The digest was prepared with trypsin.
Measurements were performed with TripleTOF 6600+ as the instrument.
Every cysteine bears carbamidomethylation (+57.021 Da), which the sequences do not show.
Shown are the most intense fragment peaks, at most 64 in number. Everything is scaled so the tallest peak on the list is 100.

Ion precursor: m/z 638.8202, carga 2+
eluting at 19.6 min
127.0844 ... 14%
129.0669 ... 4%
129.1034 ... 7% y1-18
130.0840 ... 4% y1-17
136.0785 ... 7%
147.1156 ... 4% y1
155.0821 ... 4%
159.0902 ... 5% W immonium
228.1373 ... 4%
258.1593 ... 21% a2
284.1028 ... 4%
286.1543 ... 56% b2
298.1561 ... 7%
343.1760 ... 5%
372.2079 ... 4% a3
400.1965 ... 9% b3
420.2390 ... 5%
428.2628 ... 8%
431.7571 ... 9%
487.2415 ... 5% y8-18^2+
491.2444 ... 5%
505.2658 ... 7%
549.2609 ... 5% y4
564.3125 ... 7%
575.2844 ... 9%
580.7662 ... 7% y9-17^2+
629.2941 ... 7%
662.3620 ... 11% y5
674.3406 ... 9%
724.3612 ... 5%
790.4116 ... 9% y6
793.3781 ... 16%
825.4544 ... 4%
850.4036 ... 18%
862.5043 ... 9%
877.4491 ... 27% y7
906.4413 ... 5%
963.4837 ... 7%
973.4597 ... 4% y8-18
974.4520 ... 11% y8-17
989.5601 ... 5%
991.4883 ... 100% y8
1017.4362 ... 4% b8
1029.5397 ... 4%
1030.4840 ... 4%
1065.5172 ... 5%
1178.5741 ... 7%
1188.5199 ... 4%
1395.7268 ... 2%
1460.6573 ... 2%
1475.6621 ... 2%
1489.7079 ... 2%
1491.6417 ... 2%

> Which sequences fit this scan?
VWNSQLECLK (0.99)